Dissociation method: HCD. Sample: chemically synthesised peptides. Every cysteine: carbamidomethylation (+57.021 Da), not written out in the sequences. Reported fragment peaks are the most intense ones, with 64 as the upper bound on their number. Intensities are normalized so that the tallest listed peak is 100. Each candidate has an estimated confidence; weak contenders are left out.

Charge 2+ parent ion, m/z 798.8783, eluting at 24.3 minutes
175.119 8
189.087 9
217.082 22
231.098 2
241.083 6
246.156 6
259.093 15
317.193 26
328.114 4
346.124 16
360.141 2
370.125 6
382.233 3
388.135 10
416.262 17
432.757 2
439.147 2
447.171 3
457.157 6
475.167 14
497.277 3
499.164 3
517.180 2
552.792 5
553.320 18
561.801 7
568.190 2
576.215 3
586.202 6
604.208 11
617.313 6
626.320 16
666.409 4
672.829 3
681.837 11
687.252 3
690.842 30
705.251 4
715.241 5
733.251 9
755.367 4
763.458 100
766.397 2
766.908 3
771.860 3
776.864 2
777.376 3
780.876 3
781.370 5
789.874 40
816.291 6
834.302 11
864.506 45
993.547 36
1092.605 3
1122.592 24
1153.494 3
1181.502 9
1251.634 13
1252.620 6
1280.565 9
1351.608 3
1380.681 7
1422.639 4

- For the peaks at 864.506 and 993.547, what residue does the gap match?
  A gap of 129.041 fits glutamate (E), residue mass 129.043.

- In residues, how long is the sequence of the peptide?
  It has 14 residues.

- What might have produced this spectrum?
  SEEEEETPLHVAAR
How sure: near certain, 99%
Other contenders: nothing close

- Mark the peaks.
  {"175.119": "y1", "189.087": "a2", "217.082": "b2", "231.098": "internal ET", "241.083": "internal EE-H2O", "246.156": "y2", "259.093": "internal EE", "317.193": "y3", "328.114": "b3-H2O", "346.124": "b3", "360.141": "internal EET", "370.125": "internal EEE-H2O", "382.233": "y7++", "388.135": "internal EEE", "416.262": "y4", "432.757": "y8++", "447.171": "a4", "457.157": "b4-H2O", "475.167": "b4", "497.277": "y9++", "517.180": "internal EEEE", "552.792": "y10-H2O++", "553.320": "y5", "561.801": "y10++", "576.215": "a5", "586.202": "b5-H2O", "604.208": "b5", "617.313": "y11-H2O++", "626.320": "y11++", "666.409": "y6", "681.837": "y12-H2O++", "690.842": "y12++", "715.241": "b6-H2O", "733.251": "b6", "755.367": "y13++", "763.458": "y7", "789.874": "prec-H2O++", "816.291": "b7-H2O", "834.302": "b7", "864.506": "y8", "993.547": "y9", "1122.592": "y10", "1181.502": "b10", "1251.634": "y11", "1280.565": "b11", "1351.608": "b12", "1380.681": "y12", "1422.639": "b13"}

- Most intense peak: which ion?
  The peak at m/z 763.458 is y7: the last 7 residues (PLHVAAR), charge 1+.